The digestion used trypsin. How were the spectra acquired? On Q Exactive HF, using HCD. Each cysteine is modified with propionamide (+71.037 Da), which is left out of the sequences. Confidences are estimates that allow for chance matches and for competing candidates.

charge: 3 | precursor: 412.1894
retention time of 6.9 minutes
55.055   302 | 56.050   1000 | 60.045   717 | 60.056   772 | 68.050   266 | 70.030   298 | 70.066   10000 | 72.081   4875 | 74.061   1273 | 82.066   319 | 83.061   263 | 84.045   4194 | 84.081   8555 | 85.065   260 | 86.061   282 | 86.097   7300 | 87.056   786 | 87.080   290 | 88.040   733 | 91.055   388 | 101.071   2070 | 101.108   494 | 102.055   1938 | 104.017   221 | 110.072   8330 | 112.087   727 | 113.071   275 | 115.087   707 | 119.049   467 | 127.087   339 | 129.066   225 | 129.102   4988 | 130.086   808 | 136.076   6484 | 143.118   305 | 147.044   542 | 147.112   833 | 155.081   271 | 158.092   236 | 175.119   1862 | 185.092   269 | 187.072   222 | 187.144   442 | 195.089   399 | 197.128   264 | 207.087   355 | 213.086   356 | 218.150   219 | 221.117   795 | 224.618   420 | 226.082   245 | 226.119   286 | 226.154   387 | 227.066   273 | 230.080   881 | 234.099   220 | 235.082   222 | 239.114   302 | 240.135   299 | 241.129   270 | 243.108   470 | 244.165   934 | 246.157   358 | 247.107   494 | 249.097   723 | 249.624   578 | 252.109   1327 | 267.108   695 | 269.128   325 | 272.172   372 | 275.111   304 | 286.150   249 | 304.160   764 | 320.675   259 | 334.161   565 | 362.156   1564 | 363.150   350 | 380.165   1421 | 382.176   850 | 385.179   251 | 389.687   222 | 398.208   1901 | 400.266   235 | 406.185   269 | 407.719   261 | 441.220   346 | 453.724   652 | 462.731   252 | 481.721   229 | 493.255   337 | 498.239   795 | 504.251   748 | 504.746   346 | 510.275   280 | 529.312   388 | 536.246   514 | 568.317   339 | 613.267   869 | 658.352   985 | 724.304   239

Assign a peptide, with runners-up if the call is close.
YM[Oxidation]EHEERPK
Reliability: 99%
Also possible: nothing close

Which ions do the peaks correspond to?
147.112 -> y1+ | 74.061 -> y1++ | 244.165 -> y2+ | 400.266 -> y3+ | 529.312 -> y4+ | 658.352 -> y5+ | 398.208 -> y6++ | 462.731 -> y7++ | 536.246 -> y8++ | 129.102 -> y1-H2O+ | 130.086 -> y1-NH3+ | 226.154 -> y2-H2O+ | 320.675 -> y5-H2O++ | 453.724 -> y7-H2O++ | 504.251 -> y8-CH4SO++ | 247.107 -> b2-CH4SO+ | 406.185 -> precursor-H2O+++ | 70.066 -> imm P | 84.045 -> imm E-H2O | 84.081 -> imm K-NH3 | 101.108 -> imm K | 102.055 -> imm E | 110.072 -> imm H | 112.087 -> imm R-NH3 | 136.076 -> imm Y

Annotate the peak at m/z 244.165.
m/z 244.165 corresponds to y2+, i.e. the last 2 residues (PK), charge 1+.

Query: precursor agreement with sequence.
Using the theoretical m/z of 412.1889, one obtains an error of +1.3 ppm.